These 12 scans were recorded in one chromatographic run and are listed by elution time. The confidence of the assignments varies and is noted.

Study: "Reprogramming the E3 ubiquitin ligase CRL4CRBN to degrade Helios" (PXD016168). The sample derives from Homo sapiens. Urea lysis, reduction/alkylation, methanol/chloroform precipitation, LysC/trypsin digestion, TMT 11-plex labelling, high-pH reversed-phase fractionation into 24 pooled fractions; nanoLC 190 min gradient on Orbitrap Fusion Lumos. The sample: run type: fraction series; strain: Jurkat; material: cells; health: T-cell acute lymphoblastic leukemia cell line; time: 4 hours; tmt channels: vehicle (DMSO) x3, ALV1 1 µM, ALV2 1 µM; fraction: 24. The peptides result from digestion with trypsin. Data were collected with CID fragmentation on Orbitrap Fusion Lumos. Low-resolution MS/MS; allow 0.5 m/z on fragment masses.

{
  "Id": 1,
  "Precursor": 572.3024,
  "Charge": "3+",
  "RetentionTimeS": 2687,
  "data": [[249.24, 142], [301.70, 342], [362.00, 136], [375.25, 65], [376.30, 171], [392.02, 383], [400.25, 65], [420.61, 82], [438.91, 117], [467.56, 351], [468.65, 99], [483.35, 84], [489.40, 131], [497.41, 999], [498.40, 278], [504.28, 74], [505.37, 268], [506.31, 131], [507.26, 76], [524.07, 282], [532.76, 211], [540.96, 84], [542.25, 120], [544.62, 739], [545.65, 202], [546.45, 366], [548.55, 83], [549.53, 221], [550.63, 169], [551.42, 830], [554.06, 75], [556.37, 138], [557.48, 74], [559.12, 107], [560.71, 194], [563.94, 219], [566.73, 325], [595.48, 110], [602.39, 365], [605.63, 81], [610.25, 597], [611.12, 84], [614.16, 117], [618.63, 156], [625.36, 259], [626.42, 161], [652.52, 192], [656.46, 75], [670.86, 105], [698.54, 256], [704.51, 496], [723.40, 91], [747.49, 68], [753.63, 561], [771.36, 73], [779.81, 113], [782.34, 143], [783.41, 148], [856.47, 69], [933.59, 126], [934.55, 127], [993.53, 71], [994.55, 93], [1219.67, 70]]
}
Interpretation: (tmt)-SGPPGPPGGPGMPPGGR(me) (confidence 35%)
Observed mass: 1713.885 Da
Assigned peaks: 497.41 is y5 or y11++, 544.62 is b11++, 610.25 is b12++ or y6-H2O, 392.02 is y8++, 467.56 is b9++, 566.73 is prec-H2O+++, 625.36 is b5, 782.34 is y8, 249.24 is y5++, 933.59 is b9, 438.91 is b8++, 420.61 is y9++, 993.53 is y11, 400.25 is y4

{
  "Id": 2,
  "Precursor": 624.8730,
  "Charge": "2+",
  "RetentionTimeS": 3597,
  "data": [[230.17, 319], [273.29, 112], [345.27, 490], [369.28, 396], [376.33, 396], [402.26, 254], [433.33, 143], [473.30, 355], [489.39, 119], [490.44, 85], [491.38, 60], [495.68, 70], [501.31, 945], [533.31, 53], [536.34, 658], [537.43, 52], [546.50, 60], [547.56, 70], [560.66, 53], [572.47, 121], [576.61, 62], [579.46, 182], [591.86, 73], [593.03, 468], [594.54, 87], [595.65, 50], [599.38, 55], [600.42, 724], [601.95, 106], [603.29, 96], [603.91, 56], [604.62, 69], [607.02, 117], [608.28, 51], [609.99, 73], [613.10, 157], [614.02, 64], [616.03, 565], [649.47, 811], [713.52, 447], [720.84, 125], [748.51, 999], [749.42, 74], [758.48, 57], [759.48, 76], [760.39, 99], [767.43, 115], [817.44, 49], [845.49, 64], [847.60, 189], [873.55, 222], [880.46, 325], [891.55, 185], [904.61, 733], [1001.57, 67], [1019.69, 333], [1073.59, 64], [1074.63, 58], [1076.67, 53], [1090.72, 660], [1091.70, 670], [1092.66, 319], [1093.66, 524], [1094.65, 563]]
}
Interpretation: (tmt)-N(deam)GVVLC(cam)K(tmt) (confidence 99%)
Modified residues: a TMT 6/10/11-plex tag on the N-terminus, deamidation on N1, carbamidomethylation on C6 and a TMT 6/10/11-plex tag on K7
Precursor mass error: +0.1 ppm
Source protein: Rho guanine nucleotide exchange factor 6 (ARHGEF6, Q15052)
Position in protein: 37-43
Observed mass: 1247.731 Da
Order not fixed by the main ion series: none
Assigned peaks: 748.51 is y4, 501.31 is b3, 649.47 is y3, 904.61 is y6, 600.42 is b4, 536.34 is y2, 616.03 is prec-H2O++, 345.27 is b1, 713.52 is b5, 376.33 is y1, 473.30 is a3, 402.26 is b2, 873.55 is b6, 847.60 is y5, 749.42 is y4 iso1, 845.49 is a6, 537.43 is y2 iso1

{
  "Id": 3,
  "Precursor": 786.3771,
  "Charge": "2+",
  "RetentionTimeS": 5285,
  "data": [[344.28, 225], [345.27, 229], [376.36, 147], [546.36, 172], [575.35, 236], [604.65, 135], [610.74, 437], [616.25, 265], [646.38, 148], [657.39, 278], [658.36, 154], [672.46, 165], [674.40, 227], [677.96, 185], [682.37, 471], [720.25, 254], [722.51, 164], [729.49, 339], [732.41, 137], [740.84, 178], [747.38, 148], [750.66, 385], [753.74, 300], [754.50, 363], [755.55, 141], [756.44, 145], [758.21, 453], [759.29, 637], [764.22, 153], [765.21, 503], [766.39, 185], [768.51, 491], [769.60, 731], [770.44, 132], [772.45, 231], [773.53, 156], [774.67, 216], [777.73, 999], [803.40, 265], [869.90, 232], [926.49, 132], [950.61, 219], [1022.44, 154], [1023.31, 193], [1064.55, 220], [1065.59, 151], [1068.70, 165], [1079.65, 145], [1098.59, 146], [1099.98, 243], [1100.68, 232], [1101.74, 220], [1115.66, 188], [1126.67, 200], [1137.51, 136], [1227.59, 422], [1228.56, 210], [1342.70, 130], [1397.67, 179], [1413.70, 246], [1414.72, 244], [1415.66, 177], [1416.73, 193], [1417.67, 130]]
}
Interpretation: (tmt)-NC(cam)AVEFNFGQ(deam)R (confidence 65%) / (tmt)-NC(cam)AVEFN(deam)FGQR (confidence 30%)
Source protein: Heterogeneous nuclear ribonucleoprotein U-like protein 1 (HNRNPUL1, Q9BUJ2)
Position in protein: 376-386
Observed mass: 1570.740 Da
Assigned peaks for the first candidate: 777.73 is prec-H2O++, 769.60 is y6, 657.39 is b4-NH3, 803.40 is b5, 575.35 is b3, 674.40 is b4, 344.28 is b1, 1064.55 is b7, 950.61 is b6, 1397.67 is b10, 1068.70 is y9, 658.36 is b4-NH3 iso1, 1065.59 is b7 iso1, 646.38 is a4, 770.44 is y6 iso1

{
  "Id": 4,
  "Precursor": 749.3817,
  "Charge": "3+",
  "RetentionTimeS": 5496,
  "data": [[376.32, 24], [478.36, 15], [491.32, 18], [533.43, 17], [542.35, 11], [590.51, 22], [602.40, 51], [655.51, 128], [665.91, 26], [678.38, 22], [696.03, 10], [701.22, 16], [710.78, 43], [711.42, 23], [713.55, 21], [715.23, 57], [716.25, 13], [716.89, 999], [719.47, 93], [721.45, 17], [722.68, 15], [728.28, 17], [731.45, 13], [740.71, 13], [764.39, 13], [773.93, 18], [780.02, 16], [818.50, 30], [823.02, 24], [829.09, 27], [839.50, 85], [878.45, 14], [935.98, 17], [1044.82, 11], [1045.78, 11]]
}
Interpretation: (tmt)-C(cam)LVPAS(ph)PEQHVEVDK(tmt) (confidence 95%)
Modified residues: a TMT 6/10/11-plex tag on the N-terminus, carbamidomethylation on C1, phosphorylation on S6 and a TMT 6/10/11-plex tag on K15
Precursor mass error: +0.6 ppm
Source protein: Rho GTPase-activating protein 4 (ARHGAP4, P98171)
Position in protein: 855-869
Observed mass: 2245.123 Da
Order not fixed by the main ion series: C1-V3, P4-S6, P7-H10, V13-D14
Assigned peaks: 716.89 is prec-H3PO4+++, 655.51 is y9++, 719.47 is y4, 839.50 is b6-H3PO4, 602.40 is b3, 818.50 is y5, 829.09 is b12++, 665.91 is b10-H3PO4++, 376.32 is y1, 823.02 is y12++, 590.51 is y3

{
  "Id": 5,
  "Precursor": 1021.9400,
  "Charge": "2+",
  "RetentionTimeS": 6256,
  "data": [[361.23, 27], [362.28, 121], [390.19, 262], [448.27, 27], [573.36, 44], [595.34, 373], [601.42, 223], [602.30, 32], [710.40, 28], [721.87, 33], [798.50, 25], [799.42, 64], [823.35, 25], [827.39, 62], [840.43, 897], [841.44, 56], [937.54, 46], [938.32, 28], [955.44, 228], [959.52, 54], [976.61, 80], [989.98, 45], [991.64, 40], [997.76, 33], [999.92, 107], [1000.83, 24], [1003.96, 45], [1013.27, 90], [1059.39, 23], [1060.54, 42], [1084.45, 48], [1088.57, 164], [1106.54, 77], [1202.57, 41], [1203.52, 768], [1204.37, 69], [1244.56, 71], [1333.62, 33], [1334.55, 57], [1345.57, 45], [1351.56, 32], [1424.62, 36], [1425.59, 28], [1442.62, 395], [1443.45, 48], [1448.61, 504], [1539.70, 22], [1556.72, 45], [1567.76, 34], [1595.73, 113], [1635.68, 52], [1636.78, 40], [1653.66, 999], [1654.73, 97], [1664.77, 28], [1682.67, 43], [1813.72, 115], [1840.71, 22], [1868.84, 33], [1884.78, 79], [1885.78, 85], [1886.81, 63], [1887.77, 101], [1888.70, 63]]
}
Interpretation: (tmt)-C(cam)PNPTC(cam)ENMN(deam)FSWR (confidence 80%) / (tmt)-C(cam)PNPTC(cam)EN(deam)MNFSWR (confidence 15%)
Source protein: RNA-binding protein FUS (FUS, P35637)
Position in protein: 428-441
Observed mass: 2041.865 Da
Assigned peaks for the first candidate: 1653.66 is y13, 1448.61 is b10, 1442.62 is y11, 595.34 is y4, 390.19 is b1, 955.44 is y7, 601.42 is b3, 1088.57 is b7, 362.28 is a1, 1595.73 is b11, 1654.73 is y13 iso1, 1013.27 is prec-H2O++, 1244.56 is y9, 799.42 is b5, 827.39 is y13++, 841.44 is y6, 959.52 is b6, 1635.68 is y13-H2O, 1084.45 is y8, 1443.45 is y11 iso1, 937.54 is y7-H2O, 1345.57 is y10, 1556.72 is y12, 573.36 is a3, 1682.67 is b12, 1060.54 is a7, 1202.57 is b8, 1424.62 is y11-H2O, 1567.76 is a11, 721.87 is y11++, 1333.62 is b9, 1868.84 is b13, 602.30 is b3 iso1, 710.40 is y5, 1664.77 is b12-H2O, 361.23 is y2, 448.27 is y3, 823.35 is y6-H2O, 1539.70 is y12-NH3, 1840.71 is a13

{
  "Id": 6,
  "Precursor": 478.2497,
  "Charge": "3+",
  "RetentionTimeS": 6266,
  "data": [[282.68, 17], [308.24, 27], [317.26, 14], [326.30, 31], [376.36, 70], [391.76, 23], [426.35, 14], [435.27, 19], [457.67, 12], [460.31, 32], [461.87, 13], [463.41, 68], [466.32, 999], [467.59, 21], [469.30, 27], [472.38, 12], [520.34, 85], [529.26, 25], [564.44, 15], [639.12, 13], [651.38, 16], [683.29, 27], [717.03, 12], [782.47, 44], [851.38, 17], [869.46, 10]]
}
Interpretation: FC(cam)FEVVSTSK(tmt) (confidence 99%)
Modified residues: carbamidomethylation on C2 and a TMT 6/10/11-plex tag on K10
Precursor mass error: +0.1 ppm
Source protein: Arf-GAP with coiled-coil, ANK repeat and PH domain-containing protein 1 (ACAP1, Q15027)
Position in protein: 327-336
Observed mass: 1431.727 Da
Order not fixed by the main ion series: F1-C2, F3-V5
Assigned peaks: 520.34 is b9-H2O++, 376.36 is y1, 463.41 is y2, 782.47 is b6, 326.30 is y4++, 308.24 is b2, 683.29 is b5, 529.26 is b9++, 391.76 is b6++, 869.46 is b7

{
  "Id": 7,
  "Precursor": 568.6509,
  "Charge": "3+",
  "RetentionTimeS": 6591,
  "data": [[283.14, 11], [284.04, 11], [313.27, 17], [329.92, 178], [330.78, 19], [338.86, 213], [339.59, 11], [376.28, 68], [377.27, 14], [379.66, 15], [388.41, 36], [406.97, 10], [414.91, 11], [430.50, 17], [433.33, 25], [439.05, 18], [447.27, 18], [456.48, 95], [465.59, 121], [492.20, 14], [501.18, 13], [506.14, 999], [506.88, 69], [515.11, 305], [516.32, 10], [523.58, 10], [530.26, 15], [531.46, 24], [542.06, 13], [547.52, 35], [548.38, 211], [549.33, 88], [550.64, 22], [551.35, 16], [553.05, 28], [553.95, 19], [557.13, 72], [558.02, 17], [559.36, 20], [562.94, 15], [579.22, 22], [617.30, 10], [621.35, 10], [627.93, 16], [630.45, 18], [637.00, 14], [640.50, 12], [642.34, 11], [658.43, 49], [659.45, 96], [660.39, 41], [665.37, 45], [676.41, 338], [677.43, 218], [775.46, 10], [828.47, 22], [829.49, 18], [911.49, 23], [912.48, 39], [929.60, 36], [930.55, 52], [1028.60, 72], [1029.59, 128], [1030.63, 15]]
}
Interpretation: (tmt)-SLPDWTVQN(deam)GK(tmt) (confidence 95%)
Modified residues: a TMT 6/10/11-plex tag on the N-terminus, deamidation on N9 and a TMT 6/10/11-plex tag on K11
Precursor mass error: +0.8 ppm
Source protein: Platelet endothelial cell adhesion molecule (PECAM1, P16284)
Position in protein: 41-51
Observed mass: 1702.931 Da
Order not fixed by the main ion series: S1-W5
Assigned peaks: 506.14 is b7-H2O++, 676.41 is y4, 515.11 is b7++, 338.86 is y4++, 548.38 is y3, 465.59 is b6++, 659.45 is y4-NH3, 456.48 is b6-H2O++, 549.33 is y3 iso1, 1028.60 is b7, 376.28 is y1, 658.43 is y4-H2O, 660.39 is y4-NH3 iso1, 929.60 is b6, 388.41 is y5++, 433.33 is y2, 911.49 is b6-H2O, 828.47 is b5, 377.27 is y1 iso1

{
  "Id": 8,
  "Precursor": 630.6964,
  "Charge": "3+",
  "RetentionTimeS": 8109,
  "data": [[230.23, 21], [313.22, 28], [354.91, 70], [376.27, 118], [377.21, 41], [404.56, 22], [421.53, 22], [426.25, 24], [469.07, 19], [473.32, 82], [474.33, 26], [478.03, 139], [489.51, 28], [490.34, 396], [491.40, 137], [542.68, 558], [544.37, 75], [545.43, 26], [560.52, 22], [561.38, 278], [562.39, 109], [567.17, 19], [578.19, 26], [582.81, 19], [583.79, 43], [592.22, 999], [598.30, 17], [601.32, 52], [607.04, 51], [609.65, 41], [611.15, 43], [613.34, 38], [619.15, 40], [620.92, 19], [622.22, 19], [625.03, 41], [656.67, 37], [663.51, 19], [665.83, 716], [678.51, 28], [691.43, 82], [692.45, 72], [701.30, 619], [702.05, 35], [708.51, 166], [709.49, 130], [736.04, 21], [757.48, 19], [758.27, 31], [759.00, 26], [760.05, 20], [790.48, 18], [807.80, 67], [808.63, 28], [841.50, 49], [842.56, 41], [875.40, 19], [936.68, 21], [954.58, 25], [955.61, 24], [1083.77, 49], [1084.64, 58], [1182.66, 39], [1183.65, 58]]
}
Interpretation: (tmt)-PVTGEQIEVFANK(tmt) (confidence 99%)
Modified residues: a TMT 6/10/11-plex tag on the N-terminus and a TMT 6/10/11-plex tag on K13
Precursor mass error: +0.5 ppm
Source protein: THO complex subunit 1 (THOC1, Q96FV9)
Position in protein: 568-580
Observed mass: 1889.067 Da
Order not fixed by the main ion series: P1-V2, T3-Q6
Assigned peaks: 592.22 is b9++, 665.83 is b10++, 701.30 is b11++, 542.68 is b8++, 490.34 is y2, 561.38 is y3, 708.51 is y4, 478.03 is b7++, 491.40 is y2 iso1, 376.27 is y1, 562.39 is y3 iso1, 473.32 is y2-NH3, 691.43 is y4-NH3, 544.37 is y3-NH3, 841.50 is b6, 1083.77 is b8, 377.21 is y1 iso1, 1182.66 is b9, 545.43 is y3-NH3 iso1, 474.33 is y2-NH3 iso1, 954.58 is b7, 426.25 is b2

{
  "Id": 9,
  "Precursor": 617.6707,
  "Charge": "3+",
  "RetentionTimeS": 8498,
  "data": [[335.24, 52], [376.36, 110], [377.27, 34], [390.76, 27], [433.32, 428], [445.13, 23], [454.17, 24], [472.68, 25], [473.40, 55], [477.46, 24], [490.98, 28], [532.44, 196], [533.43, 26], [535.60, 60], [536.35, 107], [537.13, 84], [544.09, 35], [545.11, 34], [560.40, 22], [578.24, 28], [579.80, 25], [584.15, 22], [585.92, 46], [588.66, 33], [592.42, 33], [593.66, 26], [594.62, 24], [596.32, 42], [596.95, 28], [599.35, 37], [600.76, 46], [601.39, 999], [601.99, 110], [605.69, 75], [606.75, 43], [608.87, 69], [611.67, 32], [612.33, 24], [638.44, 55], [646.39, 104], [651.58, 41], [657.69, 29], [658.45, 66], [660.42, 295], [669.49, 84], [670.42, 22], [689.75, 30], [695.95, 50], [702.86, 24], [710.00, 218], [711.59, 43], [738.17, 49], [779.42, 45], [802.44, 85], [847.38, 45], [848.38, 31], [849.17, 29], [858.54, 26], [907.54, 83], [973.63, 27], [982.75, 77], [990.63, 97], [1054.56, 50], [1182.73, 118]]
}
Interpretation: (tmt)-FSWEGAFQHVGK(tmt) (confidence 99%)
Modified residues: a TMT 6/10/11-plex tag on the N-terminus and a TMT 6/10/11-plex tag on K12
Precursor mass error: +1.2 ppm
Source protein: Elongation factor 1-gamma (EEF1G, P26641)
Position in protein: 417-428
Observed mass: 1849.990 Da
Order not fixed by the main ion series: F1-W3, G5-A6
Assigned peaks: 601.39 is y9++, 433.32 is y2, 660.42 is b9++, 710.00 is b10++, 532.44 is y3, 1182.73 is b8, 376.36 is y1, 669.49 is y4, 907.54 is b6, 1054.56 is b7, 779.42 is b4, 533.43 is y3 iso1, 670.42 is y4 iso1

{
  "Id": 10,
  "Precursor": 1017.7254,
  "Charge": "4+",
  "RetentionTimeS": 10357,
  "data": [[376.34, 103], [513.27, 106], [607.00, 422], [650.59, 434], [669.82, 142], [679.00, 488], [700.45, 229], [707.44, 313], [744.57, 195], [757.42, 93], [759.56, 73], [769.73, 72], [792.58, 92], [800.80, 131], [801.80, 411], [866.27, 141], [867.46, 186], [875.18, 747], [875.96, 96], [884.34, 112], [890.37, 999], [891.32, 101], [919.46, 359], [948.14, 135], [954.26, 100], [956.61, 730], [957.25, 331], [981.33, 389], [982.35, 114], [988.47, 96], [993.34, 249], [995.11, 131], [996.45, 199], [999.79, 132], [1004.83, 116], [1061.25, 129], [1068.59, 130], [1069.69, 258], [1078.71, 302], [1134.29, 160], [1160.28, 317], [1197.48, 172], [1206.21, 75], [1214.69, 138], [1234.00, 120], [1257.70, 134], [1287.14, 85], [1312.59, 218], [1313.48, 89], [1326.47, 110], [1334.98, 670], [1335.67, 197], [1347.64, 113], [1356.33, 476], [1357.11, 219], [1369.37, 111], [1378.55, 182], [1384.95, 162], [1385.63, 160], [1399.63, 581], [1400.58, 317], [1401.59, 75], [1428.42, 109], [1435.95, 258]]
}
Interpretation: (tmt)-QYSVC(cam)NSEDSPGSC(cam)EILYFNMGSPDQLM(ox)VHK(tmt) at M+1 (confidence 95%)
Modified residues: a TMT 6/10/11-plex tag on the N-terminus, carbamidomethylation on C5, carbamidomethylation on C14, oxidation on M28 and a TMT 6/10/11-plex tag on K31
Source protein: eIF-2-alpha kinase GCN2 (EIF2AK4, Q9P2K8)
Position in protein: 252-282
Observed mass: 4066.872 Da (M+1 peak)
Order not fixed by the main ion series: Q1-V4, P11-G12, S13-C14, E15-L17, P24-L27, M28-V29
Assigned peaks: 890.37 is y21+++, 875.18 is y13++, 956.61 is b15-H2O++ or y14++, 1334.98 is y21++, 1399.63 is b10, 679.00 is y10++, 1356.33 is b21++, 650.59 is y9++, 607.00 is y8++, 981.33 is b6, 919.46 is y22+++, 1400.58 is b10 iso1, 1160.28 is b18++, 707.44 is b4, 1078.71 is b17++, 1435.95 is y23++, 1069.69 is y16++ or b17-H2O++, 1312.59 is b9, 744.57 is y11++, 867.46 is b5, 1378.55 is y22++, 1197.48 is b8, 1384.95 is b22++, 1134.29 is y17++, 1257.70 is y19++, 1068.59 is b7, 1234.00 is b19++, 982.35 is b6 iso1, 1369.37 is y22-H2O++, 1428.42 is b23++, 513.27 is y2, 376.34 is y1, 1313.48 is b9 iso1, 759.56 is y4

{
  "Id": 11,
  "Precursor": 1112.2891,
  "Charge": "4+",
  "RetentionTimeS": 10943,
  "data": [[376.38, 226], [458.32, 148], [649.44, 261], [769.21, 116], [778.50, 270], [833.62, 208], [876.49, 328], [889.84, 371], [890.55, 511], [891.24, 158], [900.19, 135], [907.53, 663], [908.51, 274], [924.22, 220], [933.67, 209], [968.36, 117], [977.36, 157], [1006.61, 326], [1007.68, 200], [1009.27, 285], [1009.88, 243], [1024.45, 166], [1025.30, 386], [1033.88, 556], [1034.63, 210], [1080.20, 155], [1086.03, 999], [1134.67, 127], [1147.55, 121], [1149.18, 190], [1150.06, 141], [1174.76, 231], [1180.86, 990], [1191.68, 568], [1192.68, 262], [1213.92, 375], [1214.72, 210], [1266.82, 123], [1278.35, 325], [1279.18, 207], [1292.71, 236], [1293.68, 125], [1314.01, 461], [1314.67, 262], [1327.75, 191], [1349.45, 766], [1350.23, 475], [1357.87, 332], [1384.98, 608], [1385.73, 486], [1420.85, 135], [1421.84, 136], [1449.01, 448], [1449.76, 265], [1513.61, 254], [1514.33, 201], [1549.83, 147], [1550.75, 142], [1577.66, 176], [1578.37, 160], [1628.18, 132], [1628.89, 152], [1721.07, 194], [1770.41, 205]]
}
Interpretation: (tmt)-LDPQLQLHC(cam)SDEISSLC(cam)AEEAAAQEQTGQVEEC(cam)LK(tmt) at M+1 (confidence 35%) / (tmt)-LDPQ(deam)LQLHC(cam)SDEISSLC(cam)AEEAAAQEQTGQVEEC(cam)LK(tmt) (confidence 20%) / (tmt)-LDPQLQ(deam)LHC(cam)SDEISSLC(cam)AEEAAAQEQTGQVEEC(cam)LK(tmt) (confidence 20%)
Observed mass: 4445.127 Da (M+1 peak)
Assigned peaks for the first candidate: 1349.45 is b22++, 907.53 is y5, 1384.98 is b23++, 1191.68 is y8, 1033.88 is b16++, 1314.01 is b21++, 1449.01 is b24++, 1213.92 is b19++, 889.84 is b13++, 1006.61 is y6, 1278.35 is b20++, 908.51 is y5 iso1, 778.50 is y4, 1192.68 is y8 iso1, 649.44 is y3, 1513.61 is b25++, 1292.71 is y9, 1174.76 is b8, 376.38 is y1, 933.67 is b14++, 833.62 is b12++, 1007.68 is y6 iso1, 1149.18 is b18++, 1577.66 is b26++, 977.36 is b15++, 458.32 is b2, 1549.83 is y11, 1550.75 is y11 iso1, 1421.84 is b10, 1420.85 is y10, 1628.18 is b27++, 1134.67 is y7, 1293.68 is y9 iso1, 769.21 is b11++

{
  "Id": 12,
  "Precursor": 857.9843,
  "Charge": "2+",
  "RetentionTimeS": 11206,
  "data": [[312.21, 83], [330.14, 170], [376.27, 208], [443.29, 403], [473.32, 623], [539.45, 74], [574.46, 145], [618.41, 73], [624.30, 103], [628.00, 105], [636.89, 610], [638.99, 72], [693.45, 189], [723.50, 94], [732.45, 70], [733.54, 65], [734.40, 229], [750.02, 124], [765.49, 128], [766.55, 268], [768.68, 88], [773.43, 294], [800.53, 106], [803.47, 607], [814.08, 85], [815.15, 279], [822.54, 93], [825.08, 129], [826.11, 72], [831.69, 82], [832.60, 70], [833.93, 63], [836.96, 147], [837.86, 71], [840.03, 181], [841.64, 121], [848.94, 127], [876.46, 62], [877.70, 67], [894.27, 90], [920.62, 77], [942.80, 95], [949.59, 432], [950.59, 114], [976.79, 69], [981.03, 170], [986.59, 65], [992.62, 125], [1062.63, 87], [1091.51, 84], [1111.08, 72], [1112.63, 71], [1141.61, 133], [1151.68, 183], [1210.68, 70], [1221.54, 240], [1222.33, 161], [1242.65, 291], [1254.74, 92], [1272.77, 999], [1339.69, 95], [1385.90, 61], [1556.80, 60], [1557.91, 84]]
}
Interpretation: (tmt)-AYC(cam)VVQFLEK(tmt) (confidence 90%)
Modified residues: a TMT 6/10/11-plex tag on the N-terminus, carbamidomethylation on C3 and a TMT 6/10/11-plex tag on K10
Precursor mass error: +0.6 ppm
Observed mass: 1713.954 Da
Order not fixed by the main ion series: A1-C3
Assigned peaks: 376.27 is y1, 765.49 is y4, 848.94 is prec-H2O++, 992.62 is y6, 624.30 is b3, 1339.69 is b9, 723.50 is b4, 822.54 is b5, 1091.51 is y7, 618.41 is y3, 1210.68 is b8, 876.46 is y5-NH3